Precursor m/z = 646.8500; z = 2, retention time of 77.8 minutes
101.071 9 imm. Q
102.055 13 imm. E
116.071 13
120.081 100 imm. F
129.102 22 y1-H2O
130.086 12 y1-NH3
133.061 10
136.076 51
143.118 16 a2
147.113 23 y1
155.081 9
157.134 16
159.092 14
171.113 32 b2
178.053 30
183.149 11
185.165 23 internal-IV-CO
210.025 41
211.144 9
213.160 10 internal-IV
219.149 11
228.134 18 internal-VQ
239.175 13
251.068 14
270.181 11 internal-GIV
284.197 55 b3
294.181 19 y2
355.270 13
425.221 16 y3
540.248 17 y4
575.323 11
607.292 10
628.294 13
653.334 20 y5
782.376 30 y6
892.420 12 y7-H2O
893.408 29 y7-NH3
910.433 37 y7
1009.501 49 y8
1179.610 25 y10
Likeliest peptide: IGIVQEIDMFK (confident, 99%)
PTMs: none
Chemical formula: C59H97N13O17S
Precursor error: +0.6 ppm
Explained intensity: 67%
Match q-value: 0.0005
Source protein: VWFC domain-containing protein (PLOB_00032963, A0ABN8P2I9)
Position in protein: 24-34
Protein's organism: Porites lobata
Neutral mass: 1291.685 Da
Termini: one end was not made by the enzyme
Order not shown by the fragments: none

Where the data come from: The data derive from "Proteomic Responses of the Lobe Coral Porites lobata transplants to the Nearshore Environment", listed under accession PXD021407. This sample is of Porites lobata origin. Recorded for this sample: material: coral fragment; extract: host S9 post-mitochondrial protein fraction, tryptic digest. Digestion: trypsin. These are HCD spectra acquired on Q Exactive.